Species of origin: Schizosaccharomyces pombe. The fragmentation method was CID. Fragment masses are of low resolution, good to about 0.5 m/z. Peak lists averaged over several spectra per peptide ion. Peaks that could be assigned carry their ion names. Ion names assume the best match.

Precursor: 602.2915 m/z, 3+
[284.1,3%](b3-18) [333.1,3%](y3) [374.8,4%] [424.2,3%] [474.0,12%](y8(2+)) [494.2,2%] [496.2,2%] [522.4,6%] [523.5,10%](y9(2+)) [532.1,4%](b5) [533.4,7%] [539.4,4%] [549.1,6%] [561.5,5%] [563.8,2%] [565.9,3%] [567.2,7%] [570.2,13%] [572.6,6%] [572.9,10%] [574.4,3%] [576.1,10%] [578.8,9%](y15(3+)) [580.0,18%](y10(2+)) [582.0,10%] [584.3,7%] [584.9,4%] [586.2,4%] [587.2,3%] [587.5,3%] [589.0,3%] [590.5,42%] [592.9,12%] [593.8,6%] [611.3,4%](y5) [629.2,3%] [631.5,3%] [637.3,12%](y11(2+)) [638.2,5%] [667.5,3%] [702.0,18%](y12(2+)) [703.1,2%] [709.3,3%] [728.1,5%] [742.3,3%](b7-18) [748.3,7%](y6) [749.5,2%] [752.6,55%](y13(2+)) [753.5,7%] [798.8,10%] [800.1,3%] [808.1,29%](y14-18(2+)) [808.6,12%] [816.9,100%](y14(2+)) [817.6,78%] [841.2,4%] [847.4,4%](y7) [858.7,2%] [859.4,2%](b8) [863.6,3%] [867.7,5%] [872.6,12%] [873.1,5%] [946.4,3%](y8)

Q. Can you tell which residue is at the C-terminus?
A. K = lysine.

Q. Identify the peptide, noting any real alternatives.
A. ATETEDIVVVHYDGEK
Match probability: 99%

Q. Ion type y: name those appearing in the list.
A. y3, y5, y6, y7, y8, y9, y10, y11, y12, y13, y14 and y15.